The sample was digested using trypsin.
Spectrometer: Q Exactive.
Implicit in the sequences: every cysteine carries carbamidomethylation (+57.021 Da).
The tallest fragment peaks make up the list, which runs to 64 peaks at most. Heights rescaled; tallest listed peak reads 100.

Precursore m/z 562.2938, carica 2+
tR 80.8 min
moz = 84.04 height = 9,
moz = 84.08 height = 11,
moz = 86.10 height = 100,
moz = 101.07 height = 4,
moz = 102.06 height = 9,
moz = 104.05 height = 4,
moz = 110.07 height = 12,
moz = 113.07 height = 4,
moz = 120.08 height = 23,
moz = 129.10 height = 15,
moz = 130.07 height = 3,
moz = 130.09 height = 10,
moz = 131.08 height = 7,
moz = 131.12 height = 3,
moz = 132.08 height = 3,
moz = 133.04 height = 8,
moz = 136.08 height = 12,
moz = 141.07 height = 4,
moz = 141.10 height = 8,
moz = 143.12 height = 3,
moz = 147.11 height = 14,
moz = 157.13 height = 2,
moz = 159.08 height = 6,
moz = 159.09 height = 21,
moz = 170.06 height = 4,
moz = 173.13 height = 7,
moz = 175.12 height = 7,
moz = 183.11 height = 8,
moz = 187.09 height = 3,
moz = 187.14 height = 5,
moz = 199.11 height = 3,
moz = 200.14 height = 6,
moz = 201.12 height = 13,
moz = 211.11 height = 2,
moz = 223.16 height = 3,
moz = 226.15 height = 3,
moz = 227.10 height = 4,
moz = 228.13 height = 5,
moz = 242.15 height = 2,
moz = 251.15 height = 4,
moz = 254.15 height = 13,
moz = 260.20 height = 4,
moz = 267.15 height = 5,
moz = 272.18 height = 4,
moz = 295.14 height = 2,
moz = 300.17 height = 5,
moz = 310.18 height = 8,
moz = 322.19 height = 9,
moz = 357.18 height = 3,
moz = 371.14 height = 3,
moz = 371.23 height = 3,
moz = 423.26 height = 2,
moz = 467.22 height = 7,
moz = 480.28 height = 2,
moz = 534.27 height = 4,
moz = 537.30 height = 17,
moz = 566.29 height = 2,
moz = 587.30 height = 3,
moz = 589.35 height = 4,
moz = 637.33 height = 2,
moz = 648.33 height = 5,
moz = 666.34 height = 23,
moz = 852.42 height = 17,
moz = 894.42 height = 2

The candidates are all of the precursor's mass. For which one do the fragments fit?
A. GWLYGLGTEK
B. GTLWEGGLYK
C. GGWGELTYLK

Chosen: B (GTLWEGGLYK).

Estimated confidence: high
Peaks accounted for: 147.11 y1, 310.18 y2, 423.26 y3, 480.28 y4, 537.30 y5, 666.34 y6, 852.42 y7, 159.08 b2, 129.10 y1-H2O, 130.09 y1-NH3, 648.33 y6-H2O, 141.07 b2-H2O, 254.15 b3-H2O, 131.08 a2, 228.13 GGL internal, 272.18 LW-CO internal, 300.17 LW internal, 357.18 EGGL internal, 84.04 imm. E-H2O, 84.08 imm. K-NH3, 86.10 imm. L/I, 102.06 imm. E, 136.08 imm. Y, 159.09 imm. W